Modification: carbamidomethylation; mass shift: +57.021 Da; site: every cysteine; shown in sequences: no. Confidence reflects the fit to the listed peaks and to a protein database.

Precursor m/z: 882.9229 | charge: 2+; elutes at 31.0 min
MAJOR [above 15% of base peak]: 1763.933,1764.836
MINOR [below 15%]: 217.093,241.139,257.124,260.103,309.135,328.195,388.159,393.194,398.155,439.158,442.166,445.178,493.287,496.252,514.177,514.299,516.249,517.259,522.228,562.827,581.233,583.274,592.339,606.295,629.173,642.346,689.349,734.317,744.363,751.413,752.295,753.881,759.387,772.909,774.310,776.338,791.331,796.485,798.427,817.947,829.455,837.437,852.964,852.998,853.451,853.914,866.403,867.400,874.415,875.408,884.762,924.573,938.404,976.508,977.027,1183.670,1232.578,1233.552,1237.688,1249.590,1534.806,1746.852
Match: MGAQKPLTFGPDEMSR
Reliability: 99%
Elemental formula: C75H121N21O24S2 | Theoretical neutral mass: 1763.8335 Da | Intensity explained: 57% | Bonds covered: 8 of 15 | Protein match: Phosphomannomutase/phosphoglucomutase (CCNA_02347, A0A0H3CAF5) | Taxon: Caulobacter vibrioides
Fragment ions:
393.194 → y3
522.228 → y4
734.317 → y6
791.331 → y7
938.404 → y8
1249.590 → y11
689.349 → y12 2+
260.103 → b3
388.159 → b4
774.310 → y7-NH3
1232.578 → y11-NH3
744.363 → y13-H2O 2+
874.415 → prec-NH3 2+
1764.836 → prec

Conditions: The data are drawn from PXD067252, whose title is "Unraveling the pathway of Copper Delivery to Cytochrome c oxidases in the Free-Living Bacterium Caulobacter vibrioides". Origin (species): Caulobacter vibrioides NA1000. Washed cell pellets lysed by pressure disruption with 0.01% SDS; FASP with DTT/iodoacetamide and overnight trypsin digestion; nanoElute C18 25 cm nano-LC coupled to timsTOF Pro, DDA-PASEF, Mascot search. Sample details: strain: NA1000; material: whole cells. Enzyme used for proteolysis: trypsin. Instrument used: timsTOF Pro.